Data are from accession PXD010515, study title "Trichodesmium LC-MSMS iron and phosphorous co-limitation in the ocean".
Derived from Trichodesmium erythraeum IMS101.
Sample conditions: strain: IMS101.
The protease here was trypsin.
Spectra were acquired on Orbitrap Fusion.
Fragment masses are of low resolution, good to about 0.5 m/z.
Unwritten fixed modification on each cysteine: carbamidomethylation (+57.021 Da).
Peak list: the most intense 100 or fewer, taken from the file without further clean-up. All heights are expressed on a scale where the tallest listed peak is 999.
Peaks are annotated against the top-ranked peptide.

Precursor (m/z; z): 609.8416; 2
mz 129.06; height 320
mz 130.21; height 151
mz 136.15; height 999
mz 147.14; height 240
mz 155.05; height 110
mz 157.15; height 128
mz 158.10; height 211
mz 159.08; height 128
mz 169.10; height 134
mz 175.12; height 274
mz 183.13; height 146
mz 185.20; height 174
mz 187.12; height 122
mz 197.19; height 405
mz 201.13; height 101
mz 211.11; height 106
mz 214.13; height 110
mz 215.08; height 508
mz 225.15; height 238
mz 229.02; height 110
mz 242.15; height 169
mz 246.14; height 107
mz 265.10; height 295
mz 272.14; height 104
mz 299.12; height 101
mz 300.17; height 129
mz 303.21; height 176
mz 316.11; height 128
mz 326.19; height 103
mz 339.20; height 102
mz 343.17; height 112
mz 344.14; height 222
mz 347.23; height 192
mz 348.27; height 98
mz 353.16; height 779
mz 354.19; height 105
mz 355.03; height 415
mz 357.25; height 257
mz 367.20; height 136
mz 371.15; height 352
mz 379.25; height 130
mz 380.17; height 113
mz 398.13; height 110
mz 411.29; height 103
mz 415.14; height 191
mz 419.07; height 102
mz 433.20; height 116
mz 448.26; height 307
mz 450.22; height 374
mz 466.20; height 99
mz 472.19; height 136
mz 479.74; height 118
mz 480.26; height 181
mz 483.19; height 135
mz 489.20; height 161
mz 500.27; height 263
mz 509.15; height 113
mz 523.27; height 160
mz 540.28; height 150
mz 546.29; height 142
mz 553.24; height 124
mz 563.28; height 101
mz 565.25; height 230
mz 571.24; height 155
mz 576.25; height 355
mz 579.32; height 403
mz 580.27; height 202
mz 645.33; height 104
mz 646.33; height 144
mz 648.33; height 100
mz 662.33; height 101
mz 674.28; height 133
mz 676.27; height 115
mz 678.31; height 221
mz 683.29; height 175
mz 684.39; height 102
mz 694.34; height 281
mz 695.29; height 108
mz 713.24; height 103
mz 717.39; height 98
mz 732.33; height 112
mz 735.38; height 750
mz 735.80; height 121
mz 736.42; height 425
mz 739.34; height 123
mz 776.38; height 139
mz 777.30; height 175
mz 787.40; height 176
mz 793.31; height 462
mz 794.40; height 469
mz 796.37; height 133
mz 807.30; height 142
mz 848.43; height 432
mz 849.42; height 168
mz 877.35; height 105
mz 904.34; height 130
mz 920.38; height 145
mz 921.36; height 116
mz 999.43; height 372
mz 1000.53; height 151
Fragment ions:
y(1)-H2O	129.06
y(1)	147.14
a(2)	215.08
b(2)-H2O	225.15
y(2)	246.14
a(3)	343.17
y(3)	347.23
b(3)-H2O	353.16
b(3)	371.15
y(4)	448.26
b(4)-H2O	466.20
b(5)-H2O	523.27
y(5)	579.32
y(5) iso1	580.27
y(6)	678.31
y(7)-H2O	717.39
y(7)	735.38
y(8)	848.43
y(8) iso1	849.42
Putative peptide: ELQIGVMTTVK
P(correct): 99%
PTMs: none; Molecular formula: C53H95N13O17S; Calculated monoisotopic mass: 1217.6690 Da; Backbone bonds with an ion: 8 of 10; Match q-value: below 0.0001; Protein match: Transcriptional regulator, LysR family (Tery_2009, Q113R7); Measured neutral mass: 1217.669 Da; Order not shown by the fragments: E1-Q3